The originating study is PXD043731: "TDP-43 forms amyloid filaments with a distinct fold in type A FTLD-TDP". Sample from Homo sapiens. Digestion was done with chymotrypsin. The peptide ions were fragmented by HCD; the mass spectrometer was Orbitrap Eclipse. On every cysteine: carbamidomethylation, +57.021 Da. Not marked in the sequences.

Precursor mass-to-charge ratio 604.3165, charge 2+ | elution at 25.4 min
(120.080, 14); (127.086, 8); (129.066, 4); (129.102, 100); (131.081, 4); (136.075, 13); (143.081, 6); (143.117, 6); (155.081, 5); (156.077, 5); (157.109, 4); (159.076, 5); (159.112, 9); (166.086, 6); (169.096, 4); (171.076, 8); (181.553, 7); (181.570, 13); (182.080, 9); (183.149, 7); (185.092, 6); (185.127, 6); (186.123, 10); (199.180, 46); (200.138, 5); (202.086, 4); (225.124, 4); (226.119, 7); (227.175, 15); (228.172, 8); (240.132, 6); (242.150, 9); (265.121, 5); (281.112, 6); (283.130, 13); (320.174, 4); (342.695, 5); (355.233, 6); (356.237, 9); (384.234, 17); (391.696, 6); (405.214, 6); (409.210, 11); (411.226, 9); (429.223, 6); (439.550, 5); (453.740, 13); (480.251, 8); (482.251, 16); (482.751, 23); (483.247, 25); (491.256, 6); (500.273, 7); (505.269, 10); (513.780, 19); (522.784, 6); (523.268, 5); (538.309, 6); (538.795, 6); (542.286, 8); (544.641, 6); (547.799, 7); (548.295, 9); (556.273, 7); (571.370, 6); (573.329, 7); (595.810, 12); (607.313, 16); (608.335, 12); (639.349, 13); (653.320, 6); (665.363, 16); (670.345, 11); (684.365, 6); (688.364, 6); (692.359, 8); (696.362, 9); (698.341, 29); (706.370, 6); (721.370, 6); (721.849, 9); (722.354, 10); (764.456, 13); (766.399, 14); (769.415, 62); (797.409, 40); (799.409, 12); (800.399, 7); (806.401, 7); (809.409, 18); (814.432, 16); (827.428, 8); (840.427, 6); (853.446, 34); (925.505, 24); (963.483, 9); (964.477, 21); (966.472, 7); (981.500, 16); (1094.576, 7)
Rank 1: RNIPGCVKTY
Confidence: confident, 99%
Also possible: n/a
Modified residues: only the fixed ones; Elemental formula: C52H86N16O15S; Calculated monoisotopic mass: 1206.6179 Da; Error: +0.4 ppm; Protein: Diacylglycerol kinase gamma (DGKG, P49619); Location: 316-325; Species: Homo sapiens; Neutral mass: 1206.618 Da; Peptide ends: one end was not made by the enzyme
Peak identities: 182.080 y1, 283.130 y2, 411.226 y3, 384.234 b3, 538.309 b5, 698.341 b6, 797.409 b7, 925.505 b8, 513.780 b9²⁺, 265.121 y2-H2O, 505.269 b9-NH3²⁺, 356.237 a3, 670.345 a6, 769.415 a7, 595.810 p-NH3²⁺, 136.075 imm(Y)